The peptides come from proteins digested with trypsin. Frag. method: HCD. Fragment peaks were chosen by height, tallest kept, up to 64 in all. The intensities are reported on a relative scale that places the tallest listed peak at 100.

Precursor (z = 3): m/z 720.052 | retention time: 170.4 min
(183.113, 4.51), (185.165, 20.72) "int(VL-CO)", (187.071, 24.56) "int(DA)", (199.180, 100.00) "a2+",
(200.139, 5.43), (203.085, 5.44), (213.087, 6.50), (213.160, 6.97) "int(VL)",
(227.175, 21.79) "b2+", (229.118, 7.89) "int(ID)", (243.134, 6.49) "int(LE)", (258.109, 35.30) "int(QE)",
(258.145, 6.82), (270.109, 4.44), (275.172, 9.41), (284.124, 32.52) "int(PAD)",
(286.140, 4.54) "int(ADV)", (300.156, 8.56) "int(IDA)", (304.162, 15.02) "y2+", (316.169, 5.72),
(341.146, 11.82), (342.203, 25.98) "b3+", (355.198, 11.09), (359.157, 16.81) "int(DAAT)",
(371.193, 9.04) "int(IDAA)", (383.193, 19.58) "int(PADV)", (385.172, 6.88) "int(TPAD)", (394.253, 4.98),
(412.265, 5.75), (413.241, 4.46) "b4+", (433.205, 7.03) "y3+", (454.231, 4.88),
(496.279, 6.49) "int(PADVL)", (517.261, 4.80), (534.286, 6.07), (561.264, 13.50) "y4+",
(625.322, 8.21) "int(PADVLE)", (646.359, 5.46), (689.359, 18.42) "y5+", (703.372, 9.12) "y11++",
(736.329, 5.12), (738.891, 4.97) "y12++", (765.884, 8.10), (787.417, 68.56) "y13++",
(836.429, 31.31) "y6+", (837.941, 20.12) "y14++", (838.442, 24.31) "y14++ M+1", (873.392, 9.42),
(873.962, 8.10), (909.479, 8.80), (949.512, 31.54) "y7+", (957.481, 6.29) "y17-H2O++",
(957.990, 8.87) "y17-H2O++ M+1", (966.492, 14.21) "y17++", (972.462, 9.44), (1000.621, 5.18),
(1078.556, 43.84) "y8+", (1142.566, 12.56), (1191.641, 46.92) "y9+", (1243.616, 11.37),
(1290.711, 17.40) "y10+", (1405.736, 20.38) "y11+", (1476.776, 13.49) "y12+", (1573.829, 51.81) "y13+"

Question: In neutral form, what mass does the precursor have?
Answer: Neutral mass = 3 × (m/z − 1.00728) = 2157.134 Da.

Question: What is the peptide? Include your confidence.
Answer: {"LIDAATPADVLELFKQEER": "confident"}

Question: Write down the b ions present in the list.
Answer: b2, b3 and b4.

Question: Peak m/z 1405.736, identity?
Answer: mz=1405.736; ion=y11+; description=the last 11 residues (DVLELFKQEER), charge 1+

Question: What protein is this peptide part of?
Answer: PTS system, IIA component (CT0235, Q8KFT7), residues 144 to 162.

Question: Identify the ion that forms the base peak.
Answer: Assignment for m/z 199.180: a2+, i.e. the first 2 residues (LI), charge 1+, minus CO.